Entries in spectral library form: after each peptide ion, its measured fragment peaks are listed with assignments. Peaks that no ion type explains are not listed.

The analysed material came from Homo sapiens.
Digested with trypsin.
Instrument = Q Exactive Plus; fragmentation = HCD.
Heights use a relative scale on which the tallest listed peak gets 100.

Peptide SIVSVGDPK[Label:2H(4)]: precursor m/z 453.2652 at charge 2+
133.128 9 y1-H2O
151.138 7 y1
173.129 100 a2
201.124 38 b2
230.181 7 y2-H2O
248.191 66 y2
606.337 22 y6
705.409 24 y7
Conf.: high

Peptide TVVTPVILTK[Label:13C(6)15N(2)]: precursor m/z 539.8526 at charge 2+
137.117 2 y1-H2O
155.128 2 y1
169.134 6 internal-PV-CO
173.129 100 a2
187.145 5 internal-LT-CO
197.128 10 internal-PV
201.125 45 b2
215.139 4 internal-LT
256.174 5 y2
298.177 5 internal-VTP
300.193 4 b3
310.216 12 internal-PVI
339.736 8 y6++
369.258 8 y3
397.245 4 internal-VVTP
411.260 5 internal-TPVI
423.298 3 internal-PVIL
482.341 9 y4
524.345 4 internal-PVILT
678.465 23 y6
779.510 15 y7
860.576 2 y8-H2O
878.581 22 y8
Conf.: high

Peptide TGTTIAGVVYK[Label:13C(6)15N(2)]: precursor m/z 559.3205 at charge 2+
131.082 37 a2
136.076 53 Imm-Y
137.117 35 y1-H2O
155.128 35 y1
159.077 78 b2
228.135 18 internal-AGV
242.114 21 b3-H2O
318.191 64 y2
327.204 17 internal-AGVV
343.159 30 b4-H2O
417.259 31 y3
573.352 34 y5
644.388 100 y6
757.469 60 y7
858.517 41 y8
Conf.: high

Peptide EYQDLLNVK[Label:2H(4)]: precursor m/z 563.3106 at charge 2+
133.127 21 y1-H2O
134.111 18 y1-NH3
136.076 92 Imm-Y
151.138 42 y1
186.124 8 internal-NV-CO
200.140 7 internal-LN-CO
201.124 9 internal-DL-CO
214.119 10 internal-NV
228.134 25 internal-LN
229.117 15 internal-DL
244.094 17 internal-QD
250.206 27 y2
265.118 100 a2
275.102 38 b2-H2O
292.130 12 internal-YQ
327.203 7 internal-LNV
347.224 13 y3-NH3
357.179 10 internal-QDL
364.249 58 y3
403.161 27 b3-H2O
408.251 20 y7-H2O++
456.249 11 internal-DLLN
460.307 6 y4-NH3
477.333 50 y4
518.190 26 b4-H2O
590.419 28 y5
705.444 72 y6
815.495 6 y7-H2O
816.477 40 y7-NH3
833.505 33 y7
Conf.: high

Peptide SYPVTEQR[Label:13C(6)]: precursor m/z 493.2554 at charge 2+
136.076 18 Imm-Y
169.134 57 internal-PV-CO
173.129 22 internal-VT-CO
181.139 7 y1
183.113 12 internal-VT-H2O
197.129 21 internal-PV
201.123 8 internal-VT
223.108 100 a2
251.103 8 b2
292.169 4 y2-NH3
298.177 4 internal-PVT
309.197 14 y2
359.204 8 y6-H2O++
368.208 49 y6++
438.243 7 y3
522.265 3 y4-NH3
539.288 81 y4
638.358 32 y5
735.410 89 y6
Conf.: high